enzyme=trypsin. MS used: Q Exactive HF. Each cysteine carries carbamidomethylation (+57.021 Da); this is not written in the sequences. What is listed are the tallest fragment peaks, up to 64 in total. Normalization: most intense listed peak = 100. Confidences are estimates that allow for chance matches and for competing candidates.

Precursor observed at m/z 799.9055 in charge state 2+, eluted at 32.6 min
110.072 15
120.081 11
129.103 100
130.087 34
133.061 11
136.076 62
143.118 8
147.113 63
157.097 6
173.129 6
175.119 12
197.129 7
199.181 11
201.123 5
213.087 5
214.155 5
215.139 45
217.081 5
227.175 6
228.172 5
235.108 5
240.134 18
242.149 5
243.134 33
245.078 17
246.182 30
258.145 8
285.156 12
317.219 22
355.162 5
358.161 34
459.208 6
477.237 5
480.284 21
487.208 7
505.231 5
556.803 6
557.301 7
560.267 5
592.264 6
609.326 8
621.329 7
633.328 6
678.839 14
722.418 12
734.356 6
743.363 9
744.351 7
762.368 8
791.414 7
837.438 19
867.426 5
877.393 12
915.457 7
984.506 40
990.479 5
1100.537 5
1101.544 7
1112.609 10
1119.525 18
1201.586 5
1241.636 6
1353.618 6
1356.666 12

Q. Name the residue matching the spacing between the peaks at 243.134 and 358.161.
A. Difference 115.027, in line with aspartate (D) (residue mass 115.027).

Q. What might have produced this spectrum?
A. LEDEKFDLEYAVK, 99%

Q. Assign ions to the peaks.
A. 147.113 is y_1 | 246.182 is y_2 | 317.219 is y_3 | 480.284 is y_4 | 609.326 is y_5 | 722.418 is y_6 | 837.438 is y_7 | 984.506 is y_8 | 1112.609 is y_9 | 556.803 is y_9++ | 1241.636 is y_10 | 621.329 is y_10++ | 1356.666 is y_11 | 678.839 is y_11++ | 743.363 is y_12++ | 243.134 is b_2 | 358.161 is b_3 | 487.208 is b_4 | 762.368 is b_6 | 877.393 is b_7 | 990.479 is b_8 | 1119.525 is b_9 | 560.267 is b_9++ | 1353.618 is b_11 | 129.103 is y_1-H2O | 130.087 is y_1-NH3 | 228.172 is y_2-H2O | 734.356 is y_12-H2O++ | 744.351 is b_6-H2O | 215.139 is a_2 | 459.208 is a_4 | 217.081 is internal ED-CO | 235.108 is internal YA | 240.134 is internal EK-H2O | 245.078 is internal ED | 258.145 is internal EK | 477.237 is internal LEYA | 505.231 is internal FDLE | 120.081 is immonium F | 136.076 is immonium Y | 557.301 is y_9++ iso1